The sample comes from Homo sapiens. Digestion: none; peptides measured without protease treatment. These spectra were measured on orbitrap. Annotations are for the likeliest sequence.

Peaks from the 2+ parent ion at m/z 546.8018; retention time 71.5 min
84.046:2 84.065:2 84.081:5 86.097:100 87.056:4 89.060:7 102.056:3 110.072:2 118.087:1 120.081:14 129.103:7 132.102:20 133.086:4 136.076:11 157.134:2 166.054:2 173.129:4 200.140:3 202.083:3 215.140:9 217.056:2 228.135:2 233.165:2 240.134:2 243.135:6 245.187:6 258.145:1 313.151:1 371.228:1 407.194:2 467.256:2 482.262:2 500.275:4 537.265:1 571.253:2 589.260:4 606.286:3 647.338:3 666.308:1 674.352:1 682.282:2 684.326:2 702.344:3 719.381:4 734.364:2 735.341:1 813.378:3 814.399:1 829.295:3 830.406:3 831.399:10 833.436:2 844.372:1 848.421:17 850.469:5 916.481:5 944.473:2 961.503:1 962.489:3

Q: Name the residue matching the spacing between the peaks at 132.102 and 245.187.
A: It works out to 113.085, which fits leucine or isoleucine (L/I) (residue mass 113.084).

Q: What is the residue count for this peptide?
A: Its length is 9 residues.

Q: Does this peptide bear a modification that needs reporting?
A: No, none.

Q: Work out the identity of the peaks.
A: 132.102 [y(1) +I]; 245.187 [y(2) +L]; 850.469 [y(7)]; 243.135 [b(2) +LE]; 371.228 [b(3) +K]; 500.275 [b(4) +E]; 647.338 [b(5) +F]; 734.364 [b(6) +S]; 848.421 [b(7) +N]; 961.503 [b(8) +L]; 833.436 [y(7)-NH3]; 962.489 [y(8)-NH3]; 482.262 [b(4)-H2O]; 830.406 [b(7)-H2O]; 831.399 [b(7)-NH3]; 944.473 [b(8)-NH3]; 215.140 [a(2)]; 200.140 [int NL-CO]; 202.083 [int SN]; 228.135 [int NL]; 240.134 [int EK-H2O]; 258.145 [int EK]; 84.046 [immonium E-H2O]; 84.081 [immonium K-NH3]; 86.097 [immonium L/I]; 87.056 [immonium N]; 102.056 [immonium E]; 120.081 [immonium F]

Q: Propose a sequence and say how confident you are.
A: LEKEFSNLI [99%]

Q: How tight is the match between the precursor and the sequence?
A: That is an error of +2.5 ppm, since the calculated m/z is 546.8004.